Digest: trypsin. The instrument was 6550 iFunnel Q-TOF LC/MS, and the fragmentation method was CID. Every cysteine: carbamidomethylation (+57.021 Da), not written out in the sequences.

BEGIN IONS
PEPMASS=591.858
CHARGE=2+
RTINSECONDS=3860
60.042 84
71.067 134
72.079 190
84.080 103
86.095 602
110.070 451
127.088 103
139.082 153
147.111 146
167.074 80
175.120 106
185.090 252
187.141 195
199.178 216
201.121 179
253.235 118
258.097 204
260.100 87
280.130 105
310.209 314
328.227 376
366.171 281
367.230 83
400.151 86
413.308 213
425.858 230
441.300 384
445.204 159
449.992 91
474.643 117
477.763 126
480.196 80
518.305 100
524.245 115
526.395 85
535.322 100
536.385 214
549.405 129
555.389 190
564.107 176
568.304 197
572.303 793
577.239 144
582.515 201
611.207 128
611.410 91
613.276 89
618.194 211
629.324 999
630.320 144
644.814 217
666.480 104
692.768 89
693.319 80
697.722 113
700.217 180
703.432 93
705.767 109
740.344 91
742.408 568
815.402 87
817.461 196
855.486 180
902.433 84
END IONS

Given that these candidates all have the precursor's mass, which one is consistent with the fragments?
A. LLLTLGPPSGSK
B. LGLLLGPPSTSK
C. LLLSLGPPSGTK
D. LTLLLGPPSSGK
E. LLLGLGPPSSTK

Best fit: D

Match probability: 0.99
Annotation: 147.111 [y1] | 572.303 [y6] | 629.324 [y7] | 742.408 [y8] | 855.486 [y9] | 535.322 [y11^2] | 328.227 [b3] | 441.300 [b4] | 611.410 [b6] | 310.209 [b3-18] | 536.385 [b5-18] | 187.141 [a2] | 413.308 [a4] | 185.090 [int PS] | 84.080 [Imm-K-17] | 86.095 [Imm-L/I]